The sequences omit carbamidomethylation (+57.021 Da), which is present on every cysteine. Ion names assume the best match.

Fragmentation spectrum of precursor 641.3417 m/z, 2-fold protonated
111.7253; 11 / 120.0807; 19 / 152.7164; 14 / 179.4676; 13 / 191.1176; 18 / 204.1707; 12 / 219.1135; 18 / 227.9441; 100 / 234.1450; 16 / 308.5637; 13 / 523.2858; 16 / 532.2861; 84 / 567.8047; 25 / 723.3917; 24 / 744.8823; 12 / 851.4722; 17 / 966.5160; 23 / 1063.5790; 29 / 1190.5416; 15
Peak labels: 234.15 y2 +SK, 723.39 y7, 966.52 y9 +N[Deamidated]K, 1063.58 y10 +P, 532.29 y10++, 567.80 y11++ +A, 219.11 b2 +FA, 523.29 y10-H2O++, 191.12 a2, 120.08 immonium F
Possible sequences:
* FAPN[Deamidated]KSTTSISK	very high
PTMs: deamidation on N4; Formula: C56H92N14O20; Theoretical neutral mass: 1280.6612 Da; Precursor error: +5.9 ppm; Share of listed intensity explained: 57%; Backbone bonds with an ion: 5 of 11; Observed mass: 1280.669 Da

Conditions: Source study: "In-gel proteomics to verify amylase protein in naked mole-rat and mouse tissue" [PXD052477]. The study covers Mus musculus and Heterocephalus glaber. Recorded for this sample: extract: in-gel tryptic digest. enzyme=trypsin. Spectra were recorded on Orbitrap Exploris 480 using HCD fragmentation.